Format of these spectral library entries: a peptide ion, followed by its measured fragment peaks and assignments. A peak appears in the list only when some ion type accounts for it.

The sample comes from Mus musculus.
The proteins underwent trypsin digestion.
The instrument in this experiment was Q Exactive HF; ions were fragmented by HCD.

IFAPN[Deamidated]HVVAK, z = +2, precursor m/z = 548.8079
120.080=0.683 [imm(F)]
129.102=0.167 [y(1)-H2O]
130.086=0.087 [y(1)-NH3]
147.112=0.111 [y(1)]
191.117=0.073 [int FA-CO]
218.149=0.110 [y(2)]
219.112=0.054 [int FA]
233.164=1.000 [a(2)]
253.092=0.057 [int N[Deamidated]H]
261.159=0.682 [b(2)]
317.216=0.058 [y(3)]
332.197=0.067 [b(3)]
350.143=0.098 [int PN[Deamidated]H]
352.158=0.058 [int N[Deamidated]HV]
383.215=0.244 [y(7)++]
416.284=0.083 [y(4)]
449.211=0.163 [int PN[Deamidated]HV]
553.343=0.262 [y(5)]
619.316=0.097 [int PN[Deamidated]HVVA]
668.369=0.229 [y(6)]
765.421=0.471 [y(7)]
836.452=0.110 [y(8)]
How sure: 99%